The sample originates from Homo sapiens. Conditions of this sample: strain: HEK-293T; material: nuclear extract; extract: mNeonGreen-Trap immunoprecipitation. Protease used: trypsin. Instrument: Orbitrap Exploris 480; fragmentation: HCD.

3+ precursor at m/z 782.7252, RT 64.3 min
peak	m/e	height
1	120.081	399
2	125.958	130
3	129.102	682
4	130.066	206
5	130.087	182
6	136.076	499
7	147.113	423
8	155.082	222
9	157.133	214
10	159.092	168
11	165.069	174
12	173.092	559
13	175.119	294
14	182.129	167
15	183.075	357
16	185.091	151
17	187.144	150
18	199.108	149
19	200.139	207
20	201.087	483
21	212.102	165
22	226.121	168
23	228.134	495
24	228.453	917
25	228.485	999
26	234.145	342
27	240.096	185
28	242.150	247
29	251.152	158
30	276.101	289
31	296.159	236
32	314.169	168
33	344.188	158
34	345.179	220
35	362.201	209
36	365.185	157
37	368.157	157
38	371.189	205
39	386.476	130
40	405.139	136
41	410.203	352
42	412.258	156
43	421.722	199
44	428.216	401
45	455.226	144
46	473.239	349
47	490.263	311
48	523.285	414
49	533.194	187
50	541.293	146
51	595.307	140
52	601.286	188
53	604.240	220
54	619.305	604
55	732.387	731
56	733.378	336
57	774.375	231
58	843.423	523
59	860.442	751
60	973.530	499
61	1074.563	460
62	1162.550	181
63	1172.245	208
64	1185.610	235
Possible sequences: {"EALNLAQM(ox)QEQTLQLEQQSK": "near certain, 99%"}
PTMs: oxidation on M8
Calculated monoisotopic mass: 2345.1533 Da
Error: +0.2 ppm
Explained intensity: 61%
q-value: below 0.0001
Protein match: ATPase family AAA domain-containing protein 3B (ATAD3B, Q5T9A4)
Position in protein: 73-92
Measured neutral mass: 2345.154 Da
Order not fixed by the main ion series: E1-A2, A6-Q11
Interpreted peaks: 129.102: y1-H2O+; 130.087: y1-NH3+; 147.113: y1+; 173.092: a2+; 183.075: b2-H2O+; 200.139: LN-CO internal; 201.087: b2+; 228.134: LN internal; 234.145: y2+; 242.150: LQ internal; 276.101: QM(ox) internal; 296.159: b3-H2O+; 314.169: b3+; 344.188: y3-H2O+; 345.179: y3-NH3+; 362.201: y3+; 371.189: QLE internal; 410.203: b4-H2O+; 412.258: ALNL internal; 421.722: y7-H2O++; 428.216: b4+; 473.239: y4-NH3+; 490.263: y4+; 523.285: b5-H2O+; 541.293: b5+; 595.307: b6-NH3+; 601.286: y5-H2O+; 619.305: y5+; 732.387: y6+; 843.423: y7-NH3+; 860.442: y7+; 973.530: y8+; 1074.563: y9+; 1185.610: y10-NH3+